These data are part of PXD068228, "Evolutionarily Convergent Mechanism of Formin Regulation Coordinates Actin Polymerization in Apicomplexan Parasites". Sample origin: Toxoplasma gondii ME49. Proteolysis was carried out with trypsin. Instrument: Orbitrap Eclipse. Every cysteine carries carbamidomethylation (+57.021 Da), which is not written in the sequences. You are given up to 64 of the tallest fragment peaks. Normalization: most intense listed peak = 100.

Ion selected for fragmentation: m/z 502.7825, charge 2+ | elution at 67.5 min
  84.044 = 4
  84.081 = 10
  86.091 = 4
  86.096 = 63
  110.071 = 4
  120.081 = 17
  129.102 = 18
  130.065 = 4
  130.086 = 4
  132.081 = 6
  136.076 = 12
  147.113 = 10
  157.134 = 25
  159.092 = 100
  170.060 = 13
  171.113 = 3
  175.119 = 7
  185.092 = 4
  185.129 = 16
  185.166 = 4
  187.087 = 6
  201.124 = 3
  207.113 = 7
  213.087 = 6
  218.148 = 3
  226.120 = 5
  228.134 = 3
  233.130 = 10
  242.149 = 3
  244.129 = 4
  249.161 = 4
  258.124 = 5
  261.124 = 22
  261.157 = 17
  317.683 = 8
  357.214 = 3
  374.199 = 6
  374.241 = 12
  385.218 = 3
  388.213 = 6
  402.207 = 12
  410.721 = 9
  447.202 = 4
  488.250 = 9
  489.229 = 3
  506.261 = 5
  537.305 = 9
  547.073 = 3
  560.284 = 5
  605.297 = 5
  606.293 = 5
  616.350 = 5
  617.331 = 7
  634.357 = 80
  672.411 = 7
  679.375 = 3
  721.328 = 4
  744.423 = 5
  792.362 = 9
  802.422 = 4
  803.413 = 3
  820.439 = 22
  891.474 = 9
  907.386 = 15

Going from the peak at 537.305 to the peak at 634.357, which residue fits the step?
Observed 97.052, residue mass 97.053, matched to proline (P).

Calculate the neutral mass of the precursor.
1003.550 Da, obtained as 2 × (m/z − 1.00728).

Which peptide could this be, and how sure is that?
- LAWPYINK	0.99

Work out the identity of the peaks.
{"84.081": "imm(K-NH3)", "86.096": "imm(L/I)", "129.102": "y1-H2O", "130.086": "y1-NH3", "136.076": "imm(Y)", "147.113": "y1", "157.134": "a2", "159.092": "imm(W)", "185.129": "b2", "228.134": "internal IN", "233.130": "internal PY-CO", "244.129": "y2-NH3", "258.124": "internal AW", "261.124": "internal PY", "261.157": "y2", "317.683": "y5++", "357.214": "y3-NH3", "374.241": "y3", "402.207": "y6-NH3++", "410.721": "y6++", "447.202": "internal WPY", "488.250": "internal PYIN", "537.305": "y4", "560.284": "internal WPYI", "617.331": "y5-NH3", "634.357": "y5", "803.413": "y6-NH3", "820.439": "y6", "891.474": "y7"}

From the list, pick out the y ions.
y1, y2, y3, y4, y5, y6 and y7.

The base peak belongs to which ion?
You are looking at imm(W) at m/z 159.092, which corresponds to the immonium ion of tryptophan.

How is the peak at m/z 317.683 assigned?
m/z 317.683, ion y5++, the last 5 residues (PYINK), charge 2+.

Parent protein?
Transmembrane protein (TGME49_253370, S8GTD8), residues 1357 to 1364.